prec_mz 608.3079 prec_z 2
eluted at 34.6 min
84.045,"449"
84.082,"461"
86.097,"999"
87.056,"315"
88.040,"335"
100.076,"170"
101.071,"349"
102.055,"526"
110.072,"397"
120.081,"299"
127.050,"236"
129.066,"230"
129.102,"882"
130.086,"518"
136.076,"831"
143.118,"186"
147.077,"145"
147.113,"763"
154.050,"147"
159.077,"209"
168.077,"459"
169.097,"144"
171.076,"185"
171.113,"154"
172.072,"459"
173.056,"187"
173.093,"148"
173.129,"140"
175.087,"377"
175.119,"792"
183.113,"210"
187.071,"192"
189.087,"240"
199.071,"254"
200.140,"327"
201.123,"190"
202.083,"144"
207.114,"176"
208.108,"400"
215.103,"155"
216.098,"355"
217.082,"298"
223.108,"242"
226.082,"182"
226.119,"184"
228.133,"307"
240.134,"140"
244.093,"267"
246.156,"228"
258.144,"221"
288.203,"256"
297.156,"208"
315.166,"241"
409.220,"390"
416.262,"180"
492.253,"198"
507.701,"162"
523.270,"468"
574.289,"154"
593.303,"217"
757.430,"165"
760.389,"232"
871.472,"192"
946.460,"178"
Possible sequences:
- SEQNNNIQLR | 0.99
Modifications: none
Molecular formula: C48H82N18O19
Calculated mass: 1214.6004 Da
Precursor mass error: +0.7 ppm
Share of listed intensity explained: 26%
Bonds covered: 6 of 9
Source protein: Golgin-45 (CELE_R12B2.2, Q21954)
Taxon: Caenorhabditis elegans
Measured neutral mass: 1214.601 Da
Order taken from the database: S1-E2, N5-I7
Peak labels:
- immonium E-H2O, 84.045
- immonium L/I, 86.097
- immonium N, 87.056
- immonium Q, 101.071
- immonium E, 102.055
- y1, 175.119
- a2, 189.087
- b2-H2O, 199.071
- b2, 217.082
- y2, 288.203
- y3, 416.262
- y6, 757.430
- y7, 871.472

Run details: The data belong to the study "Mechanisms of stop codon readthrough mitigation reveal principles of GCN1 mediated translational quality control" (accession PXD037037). The study's record names Caenorhabditis elegans and Homo sapiens. The protease used was trypsin. Instrument and fragmentation method: Q Exactive HF, HCD.